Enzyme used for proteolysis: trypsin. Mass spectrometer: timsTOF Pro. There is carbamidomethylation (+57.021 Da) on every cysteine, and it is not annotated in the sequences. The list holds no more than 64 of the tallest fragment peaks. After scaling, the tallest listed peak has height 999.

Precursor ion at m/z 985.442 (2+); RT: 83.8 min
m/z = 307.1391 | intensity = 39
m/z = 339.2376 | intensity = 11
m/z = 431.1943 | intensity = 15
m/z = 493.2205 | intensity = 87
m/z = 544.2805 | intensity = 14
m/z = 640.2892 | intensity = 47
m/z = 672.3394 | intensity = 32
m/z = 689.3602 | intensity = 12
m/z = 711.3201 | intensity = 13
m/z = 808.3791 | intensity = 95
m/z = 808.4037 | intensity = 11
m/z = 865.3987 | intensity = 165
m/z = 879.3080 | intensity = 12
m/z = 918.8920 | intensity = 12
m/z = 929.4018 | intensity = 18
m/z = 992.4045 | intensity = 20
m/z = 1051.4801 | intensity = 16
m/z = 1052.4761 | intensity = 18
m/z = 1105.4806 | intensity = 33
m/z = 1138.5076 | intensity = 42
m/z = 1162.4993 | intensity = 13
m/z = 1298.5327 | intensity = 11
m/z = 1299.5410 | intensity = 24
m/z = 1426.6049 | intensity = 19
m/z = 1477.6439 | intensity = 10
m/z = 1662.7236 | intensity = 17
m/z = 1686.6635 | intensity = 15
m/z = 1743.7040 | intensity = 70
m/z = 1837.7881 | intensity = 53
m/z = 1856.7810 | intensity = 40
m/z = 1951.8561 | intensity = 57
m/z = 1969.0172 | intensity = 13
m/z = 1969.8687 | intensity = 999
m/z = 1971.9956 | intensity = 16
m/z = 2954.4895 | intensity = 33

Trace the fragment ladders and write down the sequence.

Taking the precursor at m/z 985.442 with its charge of 2+, we get a neutral mass of 1968.869 Da.

y ions in order from the C-terminus, measured from water plus a proton (19.018):
y2 307.1391: +288.1213 = tentatively C(+57.02) + K, order unknown
y3 493.2205: +186.0814 = W
y4 640.2892: +147.0687 = F
y5 711.3201: +71.0309 = A
y6 808.3791: +97.0590 = P
y7 865.3987: +57.0196 = G
y8 1051.4801: +186.0814 = W
y9 1138.5076: +87.0275 = S
y10 1298.5327: +160.0251 = C(+57.02)
y11 1426.6049: +128.0722 = Q
y(n) 1743.7040: +317.0991 = an unresolved gap
y(n) 1856.7810: +113.0770 = L/I
The whole peptide (MH+) lies 113.10 above the last y ion, matching L/I

b series, reading in from the N-terminus, initial value a proton (1.007):
b(n) 544.2805: +543.2732 = an unresolved gap
b(n) 672.3394: +128.0589 = Q
b(n) 1105.4806: +433.1412 = an unresolved gap
b(n) 1162.4993: +57.0187 = G
b(n) 1477.6439: +315.1446 = an unresolved gap
Last b ion to whole peptide (MH+, less water): 474.22 = an unresolved gap

That gives LL[317.0991]QCSWGPAFW[288.1213]; these steps do not settle the rest. L stands for leucine or isoleucine, which have the same mass.

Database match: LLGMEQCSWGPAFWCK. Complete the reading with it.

317.0991: GME, 317.105 by calculation
288.1213: C[Carbamidomethyl]K, 288.126 by calculation
Calculated mass 1968.868 Da; observed 1968.869 Da.

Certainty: almost certain, 99%
Peaks accounted for: y2 +CK (307.1391), y3 +W (493.2205), y4 +F (640.2892), y5 +A (711.3201), y6 +P (808.3791), y7 +G (865.3987), y8 +W (1051.4801), y9 +S (1138.5076), y10 +C (1298.5327), y11 +Q (1426.6049), y13 +ME (1686.6635), y14 +G (1743.7040), y15 +L (1856.7810), b5 (544.2805), b6 +Q (672.3394), b9 +CSW (1105.4806), b10 +G (1162.4993), b13 +PAF (1477.6439), parent (1969.8687), internal LGME (431.1943), y8 13C (1052.4761)